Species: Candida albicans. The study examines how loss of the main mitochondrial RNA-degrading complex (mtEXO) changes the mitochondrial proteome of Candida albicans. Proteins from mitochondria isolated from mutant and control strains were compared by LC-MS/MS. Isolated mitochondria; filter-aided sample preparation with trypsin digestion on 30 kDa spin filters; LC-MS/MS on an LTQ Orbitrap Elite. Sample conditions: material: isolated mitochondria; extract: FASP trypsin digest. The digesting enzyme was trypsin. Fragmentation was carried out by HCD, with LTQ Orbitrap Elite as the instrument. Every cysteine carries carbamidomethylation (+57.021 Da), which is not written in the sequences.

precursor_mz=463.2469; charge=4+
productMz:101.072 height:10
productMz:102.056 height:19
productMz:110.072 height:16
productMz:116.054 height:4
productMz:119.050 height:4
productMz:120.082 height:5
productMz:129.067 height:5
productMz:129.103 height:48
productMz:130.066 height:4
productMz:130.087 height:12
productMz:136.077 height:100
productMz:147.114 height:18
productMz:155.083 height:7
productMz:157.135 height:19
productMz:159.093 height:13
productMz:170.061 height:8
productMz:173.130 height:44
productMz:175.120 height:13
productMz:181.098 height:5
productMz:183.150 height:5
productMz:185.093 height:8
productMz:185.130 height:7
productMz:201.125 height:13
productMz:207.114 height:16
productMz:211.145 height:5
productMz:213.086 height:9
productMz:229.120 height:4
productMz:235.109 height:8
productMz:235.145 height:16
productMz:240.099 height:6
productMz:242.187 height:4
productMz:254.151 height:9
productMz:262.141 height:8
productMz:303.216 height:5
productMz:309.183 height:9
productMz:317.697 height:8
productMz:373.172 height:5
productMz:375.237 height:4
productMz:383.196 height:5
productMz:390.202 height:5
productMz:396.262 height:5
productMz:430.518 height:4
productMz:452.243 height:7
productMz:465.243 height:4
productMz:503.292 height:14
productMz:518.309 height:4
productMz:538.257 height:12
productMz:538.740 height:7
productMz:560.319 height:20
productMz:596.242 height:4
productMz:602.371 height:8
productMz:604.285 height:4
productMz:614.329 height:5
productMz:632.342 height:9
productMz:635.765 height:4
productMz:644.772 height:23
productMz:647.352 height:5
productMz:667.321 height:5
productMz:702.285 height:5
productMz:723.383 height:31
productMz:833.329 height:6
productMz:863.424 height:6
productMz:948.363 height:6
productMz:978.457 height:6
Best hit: KWHPLLPDSEETNKR (0.90)
Mods: none
Formula: C82H128N24O25
Theoretical neutral mass: 1848.9482 Da
Mass error: +5.5 ppm
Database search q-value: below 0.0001
From protein: Altered inheritance of mitochondria protein 9, mitochondrial (AIM9, Q5A922)
Location: 226-240
Species: Candida albicans
Labelled peaks: 102.056 imm E, 110.072 imm H, 159.093 imm W, 175.120 y1, 303.216 y2, 452.243 b3, 518.309 y4, 538.257 y9++, 647.352 y5, 863.424 y7, 978.457 y8